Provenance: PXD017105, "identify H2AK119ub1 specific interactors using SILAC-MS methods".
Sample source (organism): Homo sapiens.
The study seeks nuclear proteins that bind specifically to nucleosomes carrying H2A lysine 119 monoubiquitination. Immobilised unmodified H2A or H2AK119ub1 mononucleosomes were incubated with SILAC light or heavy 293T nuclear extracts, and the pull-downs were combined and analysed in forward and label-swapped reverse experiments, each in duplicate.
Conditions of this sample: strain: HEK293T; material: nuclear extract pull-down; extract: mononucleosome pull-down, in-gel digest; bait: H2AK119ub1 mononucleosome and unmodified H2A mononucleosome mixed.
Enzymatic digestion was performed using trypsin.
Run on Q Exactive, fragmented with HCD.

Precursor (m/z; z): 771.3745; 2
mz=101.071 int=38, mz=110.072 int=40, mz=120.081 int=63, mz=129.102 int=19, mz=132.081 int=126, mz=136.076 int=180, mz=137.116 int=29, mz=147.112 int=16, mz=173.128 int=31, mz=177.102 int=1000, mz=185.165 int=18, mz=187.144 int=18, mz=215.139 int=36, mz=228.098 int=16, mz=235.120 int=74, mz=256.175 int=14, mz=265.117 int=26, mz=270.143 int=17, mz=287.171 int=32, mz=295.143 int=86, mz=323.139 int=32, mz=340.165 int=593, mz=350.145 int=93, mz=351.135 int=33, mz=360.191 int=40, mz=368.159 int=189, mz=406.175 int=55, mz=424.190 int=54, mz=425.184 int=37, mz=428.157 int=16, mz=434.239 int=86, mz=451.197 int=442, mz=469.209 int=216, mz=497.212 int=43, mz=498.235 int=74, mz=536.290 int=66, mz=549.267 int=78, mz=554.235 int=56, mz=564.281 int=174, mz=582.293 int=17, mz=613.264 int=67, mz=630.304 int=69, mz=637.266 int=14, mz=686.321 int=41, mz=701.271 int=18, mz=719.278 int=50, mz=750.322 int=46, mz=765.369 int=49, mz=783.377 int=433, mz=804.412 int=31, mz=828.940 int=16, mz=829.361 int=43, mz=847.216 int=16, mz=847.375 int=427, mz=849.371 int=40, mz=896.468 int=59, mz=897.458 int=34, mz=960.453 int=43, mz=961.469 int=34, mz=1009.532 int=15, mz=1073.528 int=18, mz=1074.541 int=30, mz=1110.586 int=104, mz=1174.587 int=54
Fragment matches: y1 at 147.112, y4 at 498.235, y5 at 613.264, y6 at 750.322, y7 at 847.375, y7^2+ at 424.190, y8 at 960.453, y10 at 1174.587, b2 at 368.159, b3 at 469.209, b4 at 582.293, y1-H2O at 129.102, y3-CH4SO at 287.171, y4-CH4SO at 434.239, y5-CH4SO at 549.267, y6-CH4SO at 686.321, y7-CH4SO at 783.377, y7-H2O at 829.361, y10-CH4SO at 1110.586, b2-H2O at 350.145, b3-H2O at 451.197, b4-H2O at 564.281, a1 at 177.102, a2 at 340.165, internal-TL-CO at 187.144, internal-TL at 215.139, internal-PH at 235.120, internal-YT at 265.117, internal-PHDF at 497.212, internal-PHDFG at 554.235, internal-PHDFGM[+15.9949] at 701.271, H immonium at 110.072, F immonium at 120.081, Y immonium at 136.076
Top candidate: [+57.0215]-FYTLIPHDFGM[+15.9949]K, probability 0.70